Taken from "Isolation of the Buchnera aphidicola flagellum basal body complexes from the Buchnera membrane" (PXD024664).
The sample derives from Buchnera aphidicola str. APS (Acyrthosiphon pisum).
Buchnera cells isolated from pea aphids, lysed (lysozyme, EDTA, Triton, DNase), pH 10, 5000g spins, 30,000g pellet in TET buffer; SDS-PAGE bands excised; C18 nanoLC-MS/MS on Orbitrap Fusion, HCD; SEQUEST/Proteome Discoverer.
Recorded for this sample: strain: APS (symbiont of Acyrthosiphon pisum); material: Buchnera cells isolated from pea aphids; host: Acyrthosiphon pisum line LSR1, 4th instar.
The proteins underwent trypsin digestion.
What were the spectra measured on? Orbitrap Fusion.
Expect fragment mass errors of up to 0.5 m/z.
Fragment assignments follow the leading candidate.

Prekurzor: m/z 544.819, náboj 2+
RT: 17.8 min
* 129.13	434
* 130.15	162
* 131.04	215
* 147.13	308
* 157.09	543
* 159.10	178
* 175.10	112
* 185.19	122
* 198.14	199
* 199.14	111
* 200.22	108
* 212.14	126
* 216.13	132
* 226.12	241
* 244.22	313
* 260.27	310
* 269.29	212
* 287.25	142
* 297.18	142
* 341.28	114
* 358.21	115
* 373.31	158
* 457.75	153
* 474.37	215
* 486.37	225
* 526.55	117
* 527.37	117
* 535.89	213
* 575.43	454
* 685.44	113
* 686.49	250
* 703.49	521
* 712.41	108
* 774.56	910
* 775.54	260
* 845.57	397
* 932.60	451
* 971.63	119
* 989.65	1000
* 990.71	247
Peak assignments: y10 989.65; y7 774.56; b2 157.09; y6 703.49; y5 575.43; y9 932.60; a2 129.13; y8 845.57; b3 244.22; y2 260.27; y1 147.13; y7 13C 775.54; y6-NH3 686.49; y10 13C 990.71; b3-H2O 226.12; y10-H2O++ or a6 486.37; y4 474.37; prec-H2O++ 535.89; y3 373.31; b4-H2O 297.18; a4 287.25; a3 216.13; y10-H2O 971.63; y6-H2O 685.44
Proposed peptide: VGSAAQTTIIK
Confidence: secure, 99%
Molecular formula: C47H85N13O16
Calculated monoisotopic mass: 1087.6237 Da
Intensity explained: 78%
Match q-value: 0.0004
Order taken from the database: none